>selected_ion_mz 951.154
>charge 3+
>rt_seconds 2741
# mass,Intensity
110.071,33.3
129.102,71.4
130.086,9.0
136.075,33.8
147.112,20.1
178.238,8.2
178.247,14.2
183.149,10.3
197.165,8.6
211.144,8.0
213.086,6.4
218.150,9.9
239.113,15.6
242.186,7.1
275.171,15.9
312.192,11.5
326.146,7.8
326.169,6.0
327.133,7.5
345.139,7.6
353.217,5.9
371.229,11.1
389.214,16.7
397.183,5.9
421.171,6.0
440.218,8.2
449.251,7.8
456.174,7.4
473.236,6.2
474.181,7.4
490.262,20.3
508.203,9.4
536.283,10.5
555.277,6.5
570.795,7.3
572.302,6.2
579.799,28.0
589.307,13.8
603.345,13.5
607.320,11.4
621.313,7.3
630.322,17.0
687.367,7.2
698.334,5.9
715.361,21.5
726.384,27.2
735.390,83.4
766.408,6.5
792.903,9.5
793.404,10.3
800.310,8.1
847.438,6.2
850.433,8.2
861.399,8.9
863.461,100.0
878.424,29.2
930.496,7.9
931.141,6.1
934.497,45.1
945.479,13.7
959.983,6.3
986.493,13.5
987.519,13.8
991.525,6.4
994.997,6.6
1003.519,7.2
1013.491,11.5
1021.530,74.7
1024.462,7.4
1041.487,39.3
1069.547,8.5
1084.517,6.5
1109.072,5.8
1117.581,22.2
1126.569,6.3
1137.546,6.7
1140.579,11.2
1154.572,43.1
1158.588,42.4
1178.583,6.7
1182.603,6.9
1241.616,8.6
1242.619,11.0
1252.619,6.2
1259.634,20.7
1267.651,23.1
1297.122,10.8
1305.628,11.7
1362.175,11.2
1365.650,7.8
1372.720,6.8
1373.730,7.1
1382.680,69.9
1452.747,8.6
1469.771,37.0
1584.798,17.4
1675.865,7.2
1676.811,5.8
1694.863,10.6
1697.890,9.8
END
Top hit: KIESNE(me)YYLIDPLTHSAPYLTNGAK
Certainty: probable, 90%
Chemical formula: C130H199N31O41
Calculated monoisotopic mass: 2850.4440 Da
Matched intensity: 90%
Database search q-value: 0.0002
Measured neutral mass: 2850.440 Da
Labelled peaks:
mz,ion
147.112,y1
218.150,y2
275.171,y3
389.214,y4
490.262,y5
603.345,y6
766.408,y7
863.461,y8
934.497,y9
1021.530,y10
1158.588,y11
579.799,y11++
1259.634,y12
630.322,y12++
1372.720,y13
1469.771,y14
735.390,y14++
1584.798,y15
792.903,y15++
1697.890,y16
987.519,y18++
1140.579,y20++
1305.628,y23++
1362.175,y24++
242.186,b2
371.229,b3
572.302,b5
715.361,b6
878.424,b7
1041.487,b8
1154.572,b9
1267.651,b10
1382.680,b11
847.438,b14++
994.997,b17++
129.102,y1-H2O
130.086,y1-NH3
473.236,y5-NH3
1003.519,y10-H2O
570.795,y11-H2O++
1241.616,y12-H2O
1242.619,y12-NH3
621.313,y12-H2O++
1452.747,y14-NH3
726.384,y14-H2O++
1297.122,y23-NH3++
353.217,b3-H2O
555.277,b5-NH3
698.334,b6-NH3
861.399,b7-NH3
1024.462,b8-NH3
1137.546,b9-NH3
1365.650,b11-NH3
1675.865,b14-H2O
986.493,b17-NH3++
687.367,a6
850.433,a7
1013.491,a8
1126.569,a9
945.479,precursor-NH3+++
183.149,internal-PL-CO
211.144,internal-PL
213.086,internal-DP
239.113,internal-TH
312.192,internal-PLT
326.146,internal-THS
326.169,internal-IDP
327.133,internal-YY
345.139,internal-SNE(me)
397.183,internal-THSA
421.171,internal-NE(me)Y
440.218,internal-YYL
449.251,internal-PLTH
474.181,internal-ESNE(me)
508.203,internal-SNE(me)Y
536.283,internal-PLTHS
607.320,internal-PLTHSA
110.071,immonium H
136.075,immonium Y
793.404,y15++ isotope
1373.730,y13 isotope

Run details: The sample analysed here came from Prevotella intermedia ATCC 25611 = DSM 20706. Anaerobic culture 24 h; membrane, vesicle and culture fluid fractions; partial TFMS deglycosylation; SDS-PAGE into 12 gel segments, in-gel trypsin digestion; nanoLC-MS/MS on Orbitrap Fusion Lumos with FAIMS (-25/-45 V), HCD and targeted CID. Experimental condition: strain: ATCC 25611; medium: brain-heart infusion and tryptic soy broth with hemin, vitamin K and cysteine; time: 24 h growth. Digestion enzyme: trypsin. Instrument: Orbitrap Fusion Lumos, HCD.